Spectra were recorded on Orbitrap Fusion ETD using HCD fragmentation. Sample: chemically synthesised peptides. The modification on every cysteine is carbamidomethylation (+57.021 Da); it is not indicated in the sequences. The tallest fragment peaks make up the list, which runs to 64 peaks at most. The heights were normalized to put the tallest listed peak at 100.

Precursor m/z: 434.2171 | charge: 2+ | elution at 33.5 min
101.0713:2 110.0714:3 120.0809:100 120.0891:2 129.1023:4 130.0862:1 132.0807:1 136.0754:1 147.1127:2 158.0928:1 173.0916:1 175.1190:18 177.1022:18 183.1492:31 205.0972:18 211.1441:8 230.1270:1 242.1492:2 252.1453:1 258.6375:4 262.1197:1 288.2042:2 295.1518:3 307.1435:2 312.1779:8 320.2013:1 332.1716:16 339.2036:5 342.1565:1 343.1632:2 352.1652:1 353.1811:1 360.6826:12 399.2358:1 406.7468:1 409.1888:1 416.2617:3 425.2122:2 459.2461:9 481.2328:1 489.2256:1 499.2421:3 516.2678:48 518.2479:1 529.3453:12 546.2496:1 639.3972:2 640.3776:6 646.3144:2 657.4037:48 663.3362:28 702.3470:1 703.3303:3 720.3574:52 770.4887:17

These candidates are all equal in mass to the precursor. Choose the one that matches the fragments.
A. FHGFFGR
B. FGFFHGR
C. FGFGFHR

FGFGFHR, labeled C. Per candidate, the matched b and y ions number 5 for A, 10 for B and 12 for C.

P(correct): 99%
Fragment assignments: y1 (175.1190); y2 (312.1779); y3 (459.2461); y4 (516.2678); y4²⁺ (258.6375); y5 (663.3362); y5²⁺ (332.1716); y6 (720.3574); y6²⁺ (360.6826); b2 (205.0972); b3 (352.1652); b4 (409.1888); y1-NH3 (158.0928); y2-NH3 (295.1518); y4-NH3 (499.2421); y5-NH3 (646.3144); y6-NH3 (703.3303); a2 (177.1022); precursor-H2O²⁺ (425.2122); int. GFG (262.1197); int. GFH (342.1565); int. FGFH (489.2256); immonium H (110.0714); immonium F (120.0809)